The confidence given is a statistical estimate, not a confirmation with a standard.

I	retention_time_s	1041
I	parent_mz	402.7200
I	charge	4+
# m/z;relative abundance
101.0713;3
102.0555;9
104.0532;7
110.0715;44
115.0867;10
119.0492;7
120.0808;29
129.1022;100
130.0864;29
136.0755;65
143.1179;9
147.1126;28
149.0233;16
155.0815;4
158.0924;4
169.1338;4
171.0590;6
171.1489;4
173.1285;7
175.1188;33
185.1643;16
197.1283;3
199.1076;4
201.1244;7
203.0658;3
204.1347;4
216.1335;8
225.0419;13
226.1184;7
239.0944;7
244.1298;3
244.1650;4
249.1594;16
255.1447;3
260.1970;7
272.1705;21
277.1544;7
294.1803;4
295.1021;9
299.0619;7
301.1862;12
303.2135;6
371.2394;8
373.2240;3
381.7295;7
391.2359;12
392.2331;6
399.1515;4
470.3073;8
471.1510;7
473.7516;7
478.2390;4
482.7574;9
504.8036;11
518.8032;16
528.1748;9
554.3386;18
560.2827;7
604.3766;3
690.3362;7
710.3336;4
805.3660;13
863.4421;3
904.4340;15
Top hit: YIVISKVDEEERK
Conf.: 99%
Other candidates: none close
Modifications: none | Monoisotopic mass: 1606.8566 Da | Precursor mass error: -3.6 ppm | From protein: Poly(A)-specific ribonuclease PARN (PARN, O95453) | Location: 238-250 | Stretches of unproven order: Y1-I2, V3-I4, S5-K6
Labelled peaks:
m/z 102.06: imm(E)
m/z 129.10: y1-H2O
m/z 130.09: y1-NH3
m/z 136.08: imm(Y)
m/z 147.11: y1
m/z 249.16: a2
m/z 277.15: b2
m/z 303.21: y2
m/z 560.28: y9(2+)
m/z 690.34: y5
m/z 805.37: y6
m/z 904.43: y7

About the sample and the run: Sample from Homo sapiens. Sample details: strain: HUVEC (primary human umbilical vein endothelial cells); material: endothelial cells; treatment: interleukin 1-beta; extract: nuclear protein fraction; method: label-free DDA, Q Exactive. The sample was digested using trypsin. Fragmentation by HCD.